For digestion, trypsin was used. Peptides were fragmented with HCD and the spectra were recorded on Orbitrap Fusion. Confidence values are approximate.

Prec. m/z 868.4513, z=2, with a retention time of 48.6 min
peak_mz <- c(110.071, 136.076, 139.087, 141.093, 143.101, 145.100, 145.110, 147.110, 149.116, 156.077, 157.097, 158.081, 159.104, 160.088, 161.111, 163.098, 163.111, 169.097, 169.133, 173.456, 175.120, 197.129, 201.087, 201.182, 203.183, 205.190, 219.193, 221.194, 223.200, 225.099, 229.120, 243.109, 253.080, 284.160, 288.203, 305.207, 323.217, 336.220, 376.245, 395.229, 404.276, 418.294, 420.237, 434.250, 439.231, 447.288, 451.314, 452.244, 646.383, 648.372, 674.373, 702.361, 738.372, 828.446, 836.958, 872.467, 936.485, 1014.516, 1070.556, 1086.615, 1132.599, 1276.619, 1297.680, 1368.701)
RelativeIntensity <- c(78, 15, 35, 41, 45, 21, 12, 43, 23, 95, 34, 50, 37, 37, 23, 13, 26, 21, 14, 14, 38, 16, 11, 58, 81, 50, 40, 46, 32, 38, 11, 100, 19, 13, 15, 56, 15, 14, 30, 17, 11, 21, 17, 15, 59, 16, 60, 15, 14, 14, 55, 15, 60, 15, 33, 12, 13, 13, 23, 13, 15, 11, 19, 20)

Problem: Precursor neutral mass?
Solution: Neutral mass: 1734.888 Da; formula: (m/z − 1.00728) × 2.

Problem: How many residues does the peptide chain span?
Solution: 13 residues in total.

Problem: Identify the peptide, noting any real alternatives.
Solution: (itraq8)-M(ox)TGQPTITFPVSH (0.99)

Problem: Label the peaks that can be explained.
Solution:
- imm H, 110.071
- y1, 156.077
- y2-H2O, 225.099
- y2, 243.109
- internal PVS, 284.160
- y4, 439.231
- b1, 452.244
- b4, 738.372
- b6, 936.485
- b8-CH4SO, 1086.615
- b8-H2O, 1132.599
- b9, 1297.680